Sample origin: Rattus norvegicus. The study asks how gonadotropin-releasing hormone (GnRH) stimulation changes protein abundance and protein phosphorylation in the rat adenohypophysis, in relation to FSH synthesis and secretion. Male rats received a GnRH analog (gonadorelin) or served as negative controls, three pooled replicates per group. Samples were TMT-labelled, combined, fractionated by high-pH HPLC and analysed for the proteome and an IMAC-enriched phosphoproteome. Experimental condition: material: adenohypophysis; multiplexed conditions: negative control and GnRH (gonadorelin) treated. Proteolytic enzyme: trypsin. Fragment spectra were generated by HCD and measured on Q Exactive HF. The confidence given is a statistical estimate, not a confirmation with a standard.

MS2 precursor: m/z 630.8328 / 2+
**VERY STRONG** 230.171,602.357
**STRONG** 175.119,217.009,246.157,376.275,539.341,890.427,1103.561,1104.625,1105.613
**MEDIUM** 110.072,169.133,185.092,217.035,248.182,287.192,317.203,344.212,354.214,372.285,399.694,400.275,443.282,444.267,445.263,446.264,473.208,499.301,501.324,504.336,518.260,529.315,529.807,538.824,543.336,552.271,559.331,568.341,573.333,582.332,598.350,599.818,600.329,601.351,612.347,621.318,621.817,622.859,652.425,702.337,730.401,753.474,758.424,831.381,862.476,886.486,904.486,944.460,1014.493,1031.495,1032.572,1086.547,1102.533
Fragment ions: [(175.119, "y1"), (702.337, "y7"), (831.381, "y8"), (944.460, "y9"), (317.203, "b1"), (559.331, "b3"), (730.401, "b6"), (890.427, "b7"), (1086.547, "b9"), (354.214, "y3-NH3"), (230.171, "tag ion")]
Suggested sequence: [TMT6plex]-SLEGGGC[Carbamidomethyl]PVR
Match confidence: 0.99
Also possible: nothing close
PTMs: a TMT 6/10/11-plex tag on the N-terminus and carbamidomethylation on C7 | Error: +1.2 ppm | Bonds covered: 6 of 9 | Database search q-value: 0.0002 | Neutral mass: 1259.651 Da | Order not shown by the fragments: P8-V9